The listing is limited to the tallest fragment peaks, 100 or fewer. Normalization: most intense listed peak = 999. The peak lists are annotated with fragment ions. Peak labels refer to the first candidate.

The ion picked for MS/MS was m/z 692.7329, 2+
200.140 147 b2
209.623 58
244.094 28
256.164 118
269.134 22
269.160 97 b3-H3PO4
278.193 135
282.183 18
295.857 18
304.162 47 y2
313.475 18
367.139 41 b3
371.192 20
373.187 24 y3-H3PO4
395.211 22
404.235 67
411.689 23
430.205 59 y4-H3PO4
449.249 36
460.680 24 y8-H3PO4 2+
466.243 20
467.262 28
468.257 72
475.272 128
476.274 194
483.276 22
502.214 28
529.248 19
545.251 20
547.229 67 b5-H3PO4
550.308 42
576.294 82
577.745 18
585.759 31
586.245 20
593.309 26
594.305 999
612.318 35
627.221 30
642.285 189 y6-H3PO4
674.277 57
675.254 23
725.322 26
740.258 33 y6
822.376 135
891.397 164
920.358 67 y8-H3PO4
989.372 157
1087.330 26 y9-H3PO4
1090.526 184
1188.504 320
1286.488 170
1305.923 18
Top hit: AKS(+79.97)PT(+79.97)PDGS(+79.97)ER - 98%
Modifications: phosphorylation on S3, phosphorylation on T5 and phosphorylation on S9 | Formula: C46H80N15O28P3 | Theoretical neutral mass: 1383.4510 Da | Intensity explained: 18% | Bonds covered: 4 of 10 | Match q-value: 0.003 | Taxon: Homo sapiens

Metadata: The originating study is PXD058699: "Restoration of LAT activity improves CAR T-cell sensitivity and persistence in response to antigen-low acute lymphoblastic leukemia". Sample species: Homo sapiens. Cleavage enzyme: trypsin. Note that the instrument was Q Exactive HF-X. Peaks come from MaxQuant's processed lists, in which most multiply charged fragments are given as 1+.